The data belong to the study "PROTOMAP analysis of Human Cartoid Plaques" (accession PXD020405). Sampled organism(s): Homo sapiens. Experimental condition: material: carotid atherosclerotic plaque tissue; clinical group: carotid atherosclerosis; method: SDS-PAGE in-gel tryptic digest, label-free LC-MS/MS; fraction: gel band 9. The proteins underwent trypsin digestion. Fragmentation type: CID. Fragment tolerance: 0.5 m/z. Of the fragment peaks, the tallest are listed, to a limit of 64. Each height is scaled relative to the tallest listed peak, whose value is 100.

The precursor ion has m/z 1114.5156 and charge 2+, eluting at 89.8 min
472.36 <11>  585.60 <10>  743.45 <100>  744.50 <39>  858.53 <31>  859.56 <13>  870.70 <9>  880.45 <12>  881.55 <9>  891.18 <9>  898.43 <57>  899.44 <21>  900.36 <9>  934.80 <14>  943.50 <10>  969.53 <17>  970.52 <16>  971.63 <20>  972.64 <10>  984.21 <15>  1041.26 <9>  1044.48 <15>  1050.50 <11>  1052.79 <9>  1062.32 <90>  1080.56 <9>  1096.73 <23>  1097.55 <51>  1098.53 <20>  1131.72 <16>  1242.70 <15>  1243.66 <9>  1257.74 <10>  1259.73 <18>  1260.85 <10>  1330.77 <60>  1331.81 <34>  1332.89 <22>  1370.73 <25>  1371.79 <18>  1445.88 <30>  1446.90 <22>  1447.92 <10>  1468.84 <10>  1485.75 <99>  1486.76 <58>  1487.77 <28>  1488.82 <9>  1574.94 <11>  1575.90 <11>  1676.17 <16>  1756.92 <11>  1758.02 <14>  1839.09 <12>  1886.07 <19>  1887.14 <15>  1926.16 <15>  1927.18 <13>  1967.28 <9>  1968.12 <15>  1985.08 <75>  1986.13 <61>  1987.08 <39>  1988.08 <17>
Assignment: K[+14.0157]C[+57.0215]SYTEDAQC[+57.0215]IDGTIEVPK - 0.45; else KC[+57.0215]SYTE[+14.0157]DAQC[+57.0215]IDGTIEVPK - 0.35
The fragments leave the site open.
Measured neutral mass: 2227.017 Da
Annotated peaks under the best match:
mz,ion
472.36,y4
585.60,y5
743.45,y7
858.53,y8
971.63,y9
1131.72,y10
1259.73,y11
1330.77,y12
1445.88,y13
1574.94,y14
1839.09,y16
898.43,b7
969.53,b8
1097.55,b9
1370.73,b11
1485.75,b12
1756.92,b15
943.50,b16 2+
1985.08,b17
1242.70,y11-NH3
880.45,b7-H2O
1080.56,b9-NH3
744.50,y7 iso1
859.56,y8 iso1
881.55,b7-H2O iso1
899.44,b7 iso1
972.64,y9 iso1
1098.53,b9 iso1
1243.66,y11-NH3 iso1
1260.85,y11 iso1
1331.81,y12 iso1
1371.79,b11 iso1
1446.90,y13 iso1
1486.76,b12 iso1
1575.90,y14 iso1
1758.02,b15 iso1
1986.13,b17 iso1